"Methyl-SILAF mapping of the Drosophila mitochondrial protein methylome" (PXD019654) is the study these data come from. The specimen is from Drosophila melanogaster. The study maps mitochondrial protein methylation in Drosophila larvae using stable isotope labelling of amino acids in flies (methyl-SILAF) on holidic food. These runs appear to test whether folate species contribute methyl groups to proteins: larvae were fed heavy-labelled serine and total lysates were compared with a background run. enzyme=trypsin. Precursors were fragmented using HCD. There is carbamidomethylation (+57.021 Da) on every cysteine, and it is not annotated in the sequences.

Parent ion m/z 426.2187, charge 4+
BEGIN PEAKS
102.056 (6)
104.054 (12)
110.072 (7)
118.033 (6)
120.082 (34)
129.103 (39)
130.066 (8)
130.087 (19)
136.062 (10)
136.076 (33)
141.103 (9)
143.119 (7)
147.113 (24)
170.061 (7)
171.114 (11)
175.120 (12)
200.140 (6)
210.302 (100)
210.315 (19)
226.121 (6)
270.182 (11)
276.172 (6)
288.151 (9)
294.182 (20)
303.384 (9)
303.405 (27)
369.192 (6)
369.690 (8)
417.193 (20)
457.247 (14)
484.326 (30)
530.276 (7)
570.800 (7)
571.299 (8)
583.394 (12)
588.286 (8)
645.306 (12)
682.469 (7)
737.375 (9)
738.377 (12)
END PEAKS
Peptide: RMELDKNLNMYFK
Confidence: high
PTMs: none | Error: +4.6 ppm | Matched intensity: 44% | Bonds covered: 8 of 12 | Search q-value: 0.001 | Organism: Drosophila melanogaster
Peak identities:
BEGIN PEAKS
102.056 (6) <Imm-E>
104.054 (12) <Imm-M>
110.072 (7) <none>
118.033 (6) <none>
120.082 (34) <Imm-F>
129.103 (39) <y1-H2O>
130.066 (8) <none>
130.087 (19) <y1-NH3>
136.062 (10) <b2-NH3++>
136.076 (33) <Imm-Y>
141.103 (9) <none>
143.119 (7) <none>
147.113 (24) <y1>
170.061 (7) <none>
171.114 (11) <none>
175.120 (12) <none>
200.140 (6) <none>
210.302 (100) <none>
210.315 (19) <none>
226.121 (6) <none>
270.182 (11) <none>
276.172 (6) <y2-H2O>
288.151 (9) <b2>
294.182 (20) <y2>
303.384 (9) <none>
303.405 (27) <none>
369.192 (6) <none>
369.690 (8) <none>
417.193 (20) <b3>
457.247 (14) <y3>
484.326 (30) <none>
530.276 (7) <b4>
570.800 (7) <none>
571.299 (8) <none>
583.394 (12) <none>
588.286 (8) <y4>
645.306 (12) <b5>
682.469 (7) <none>
737.375 (9) <none>
738.377 (12) <none>
END PEAKS